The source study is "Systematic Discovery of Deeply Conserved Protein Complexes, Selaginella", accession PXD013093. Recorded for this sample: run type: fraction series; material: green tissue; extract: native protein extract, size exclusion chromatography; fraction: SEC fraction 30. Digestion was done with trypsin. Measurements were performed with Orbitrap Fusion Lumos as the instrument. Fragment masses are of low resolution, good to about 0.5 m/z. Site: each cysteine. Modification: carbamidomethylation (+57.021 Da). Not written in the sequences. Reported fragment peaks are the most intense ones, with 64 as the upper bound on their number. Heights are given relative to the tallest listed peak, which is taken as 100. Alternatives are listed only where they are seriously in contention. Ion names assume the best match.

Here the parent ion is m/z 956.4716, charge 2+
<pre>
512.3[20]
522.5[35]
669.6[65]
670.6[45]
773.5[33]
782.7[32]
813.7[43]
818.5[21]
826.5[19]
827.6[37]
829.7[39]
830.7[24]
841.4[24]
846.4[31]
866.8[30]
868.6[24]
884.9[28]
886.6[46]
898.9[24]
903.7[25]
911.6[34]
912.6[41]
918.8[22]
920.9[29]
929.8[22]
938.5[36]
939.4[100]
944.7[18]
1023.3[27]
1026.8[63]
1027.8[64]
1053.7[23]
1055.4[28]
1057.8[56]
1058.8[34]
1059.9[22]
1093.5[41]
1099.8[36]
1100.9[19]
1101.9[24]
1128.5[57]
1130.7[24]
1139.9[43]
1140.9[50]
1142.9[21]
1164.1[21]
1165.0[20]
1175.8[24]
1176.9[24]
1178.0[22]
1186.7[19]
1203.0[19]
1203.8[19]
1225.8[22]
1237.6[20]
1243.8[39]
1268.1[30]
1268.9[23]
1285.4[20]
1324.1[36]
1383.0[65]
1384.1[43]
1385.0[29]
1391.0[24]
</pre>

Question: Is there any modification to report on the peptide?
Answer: No, nothing to report.

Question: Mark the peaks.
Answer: 522.5: y4 | 669.6: y5 | 782.7: y6 | 911.6: y7 | 1026.8: y8 | 1139.9: y9 | 1383.0: y11 | 773.5: b7 | 886.6: b8 | 1130.7: b10 | 1243.8: b11 | 1391.0: b12 | 512.3: b5-H2O | 868.6: b8-H2O | 1225.8: b11-H2O | 1384.1: y11 isotope

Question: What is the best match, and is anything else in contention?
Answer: {"ESEALDQLDEIFYALR": "99%"}

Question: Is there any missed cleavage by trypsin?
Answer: No, none.

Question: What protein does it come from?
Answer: PUM-HD domain-containing protein (SELMODRAFT_440485, D8RDM2), residues 175 to 190; it is shared, with other genes numbering 1.

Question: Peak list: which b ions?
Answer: b7, b8, b10, b11 and b12.

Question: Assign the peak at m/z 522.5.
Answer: m/z 522.5 is y4: the last 4 residues (YALR), charge 1+.